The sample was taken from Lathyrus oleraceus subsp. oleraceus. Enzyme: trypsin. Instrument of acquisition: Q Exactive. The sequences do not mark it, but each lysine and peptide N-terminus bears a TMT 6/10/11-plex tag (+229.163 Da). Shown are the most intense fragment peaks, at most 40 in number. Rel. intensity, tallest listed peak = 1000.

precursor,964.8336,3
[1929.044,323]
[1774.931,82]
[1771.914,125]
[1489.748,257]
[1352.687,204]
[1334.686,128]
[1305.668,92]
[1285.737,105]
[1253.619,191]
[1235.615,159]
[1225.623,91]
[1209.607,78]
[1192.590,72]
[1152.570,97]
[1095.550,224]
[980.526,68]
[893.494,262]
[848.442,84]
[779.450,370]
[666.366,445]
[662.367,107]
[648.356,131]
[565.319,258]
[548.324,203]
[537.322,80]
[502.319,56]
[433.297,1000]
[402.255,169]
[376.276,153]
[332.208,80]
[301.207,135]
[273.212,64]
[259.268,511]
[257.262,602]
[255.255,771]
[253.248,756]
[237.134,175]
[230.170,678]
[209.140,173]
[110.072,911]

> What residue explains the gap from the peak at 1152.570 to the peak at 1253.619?
The residue matching the gap of 101.049 is threonine (T), residue mass 101.048.

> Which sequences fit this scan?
{"ATYTLNSDGTVHVLNETWNNGK": "99%"}

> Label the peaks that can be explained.
immonium H = 110.072 | internal VH-28 = 209.140 | intact tag = 230.170 | internal VH = 237.134 | a(1) = 273.212 | b(1) = 301.207 | y(1) = 376.276 | b(2) = 402.255 | y(2) = 433.297 | a(3) = 537.322 | b(3) = 565.319 | b(4)-18 = 648.356 | b(4) = 666.366 | b(5) = 779.450 | b(6) = 893.494 | b(7) = 980.526 | b(8) = 1095.550 | b(9) = 1152.570 | a(10) = 1225.623 | b(10)-18 = 1235.615 | b(10) = 1253.619 | b(11)-18 = 1334.686 | b(11) = 1352.687 | b(12) = 1489.748

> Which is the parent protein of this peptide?
Lipocalin/cytosolic fatty-acid binding domain-containing protein (KIW84_040232, A0A9D4X6Z1, Pisum sativum), residues 44 to 65.